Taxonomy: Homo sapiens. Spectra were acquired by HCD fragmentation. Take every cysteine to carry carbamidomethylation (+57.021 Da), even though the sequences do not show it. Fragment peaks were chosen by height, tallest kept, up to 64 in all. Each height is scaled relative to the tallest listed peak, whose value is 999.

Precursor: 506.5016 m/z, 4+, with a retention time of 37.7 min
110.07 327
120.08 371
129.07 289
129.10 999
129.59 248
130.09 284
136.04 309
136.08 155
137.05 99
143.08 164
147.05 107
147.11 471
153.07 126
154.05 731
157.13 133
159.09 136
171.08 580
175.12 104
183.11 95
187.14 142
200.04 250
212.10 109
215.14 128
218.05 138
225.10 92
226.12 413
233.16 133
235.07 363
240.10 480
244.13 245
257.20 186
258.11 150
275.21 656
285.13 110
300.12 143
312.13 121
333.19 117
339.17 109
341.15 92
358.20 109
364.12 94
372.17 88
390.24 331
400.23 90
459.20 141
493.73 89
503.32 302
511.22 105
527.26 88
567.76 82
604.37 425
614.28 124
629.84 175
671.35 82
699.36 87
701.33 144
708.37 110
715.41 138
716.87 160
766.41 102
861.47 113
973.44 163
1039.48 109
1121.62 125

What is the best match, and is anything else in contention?
SM(+15.99)EQVSSHFLEQTLDKK
Match confidence: 99%

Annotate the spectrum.
ion	m/z
imm. H	110.07
imm. F	120.08
y1-H2O	129.10
y2-NH3++	129.59
y1-NH3	130.09
y1	147.11
b2-CH4SO	171.08
b2	235.07
y2-H2O	257.20
y2	275.21
b3-CH4SO	300.12
y6-NH3++	358.20
b3	364.12
int. SHF	372.17
y3	390.24
int. SSHF	459.20
y4	503.32
int. HFLE	527.26
y5	604.37
b6-CH4SO	614.28
y10++	629.84
y12++	716.87
y13++	766.41
y7	861.47
y9	1121.62

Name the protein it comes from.
Integrator complex subunit 4 (INTS4, Q96HW7), residues 308 to 324.

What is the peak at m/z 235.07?
The ion b2 gives the peak at m/z 235.07; it corresponds to the first 2 residues (SM), charge 1+.